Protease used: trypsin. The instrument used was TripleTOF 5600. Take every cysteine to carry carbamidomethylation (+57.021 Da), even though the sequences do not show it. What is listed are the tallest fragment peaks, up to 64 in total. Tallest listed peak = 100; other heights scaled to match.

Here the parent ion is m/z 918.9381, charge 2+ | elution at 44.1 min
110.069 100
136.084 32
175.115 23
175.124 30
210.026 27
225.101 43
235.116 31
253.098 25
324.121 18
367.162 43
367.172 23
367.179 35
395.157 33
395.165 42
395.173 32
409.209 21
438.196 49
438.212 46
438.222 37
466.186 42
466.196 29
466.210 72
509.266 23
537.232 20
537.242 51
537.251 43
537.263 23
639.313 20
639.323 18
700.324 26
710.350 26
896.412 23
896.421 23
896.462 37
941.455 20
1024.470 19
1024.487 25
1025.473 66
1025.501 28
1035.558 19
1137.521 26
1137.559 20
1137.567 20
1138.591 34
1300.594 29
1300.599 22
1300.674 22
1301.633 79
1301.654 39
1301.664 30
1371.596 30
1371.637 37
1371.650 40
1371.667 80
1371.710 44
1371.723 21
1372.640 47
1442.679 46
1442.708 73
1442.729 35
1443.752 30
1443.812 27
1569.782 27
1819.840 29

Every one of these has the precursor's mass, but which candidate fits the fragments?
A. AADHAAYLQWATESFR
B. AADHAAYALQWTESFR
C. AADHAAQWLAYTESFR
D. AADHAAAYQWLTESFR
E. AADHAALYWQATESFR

A. b and y ions matched in the spectrum: 11 for A, 7 for B, 6 for C, 6 for D and 8 for E.

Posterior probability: 99%
Annotation:
639.313 y5
710.350 y6
896.421 y7
1024.487 y8
1137.567 y9
1371.667 y11
1442.708 y12
395.165 b4
466.210 b5
537.242 b6
941.455 b9
367.172 a4
438.212 a5
110.069 H immonium